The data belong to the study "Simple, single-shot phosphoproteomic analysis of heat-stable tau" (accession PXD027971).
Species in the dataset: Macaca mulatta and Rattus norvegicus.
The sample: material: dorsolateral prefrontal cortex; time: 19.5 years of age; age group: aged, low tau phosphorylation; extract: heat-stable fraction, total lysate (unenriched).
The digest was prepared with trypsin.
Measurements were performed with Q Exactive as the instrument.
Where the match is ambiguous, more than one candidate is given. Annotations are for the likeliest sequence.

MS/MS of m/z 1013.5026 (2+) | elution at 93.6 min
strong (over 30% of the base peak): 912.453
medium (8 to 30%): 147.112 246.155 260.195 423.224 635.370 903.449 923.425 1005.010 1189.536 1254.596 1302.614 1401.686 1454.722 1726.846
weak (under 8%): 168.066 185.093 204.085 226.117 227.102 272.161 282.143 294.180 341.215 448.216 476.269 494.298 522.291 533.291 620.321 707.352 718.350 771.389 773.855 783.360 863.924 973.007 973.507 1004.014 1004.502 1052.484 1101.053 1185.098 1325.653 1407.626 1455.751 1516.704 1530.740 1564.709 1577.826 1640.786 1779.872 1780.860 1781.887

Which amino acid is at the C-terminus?
Lysine (K)

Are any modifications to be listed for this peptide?
None to report.

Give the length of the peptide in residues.
Residue count: 19.

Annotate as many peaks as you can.
y1 +K: 147.112
y2 +I: 260.195
y4 +SE: 476.269
y5 +G: 533.291
y6 +S: 620.321
y7 +S: 707.352
y9 +SE: 923.425
y10 +E: 1052.484
y11 +H: 1189.536
y12 +L: 1302.614
y13 +V: 1401.686
y14 +E: 1530.740
y16 +PV: 1726.846
y16^2+: 863.924
y17^2+ +P: 912.453
y17-18^2+: 903.449
b2-18: 185.093
b3-18: 282.143
a3: 272.161
precursor-18^2+: 1004.502
internal-PPV: 294.180
internal-PPVE: 423.224
internal-PPVEV: 522.291
internal-PPVEVL: 635.370
precursor-18^2+ isotope: 1005.010

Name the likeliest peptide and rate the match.
TTPPVEVLHESESSGSEIK
Match confidence: confident, 99%

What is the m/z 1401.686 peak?
m/z 1401.686: y13, the last 13 residues (VLHESESSGSEIK), charge 1+.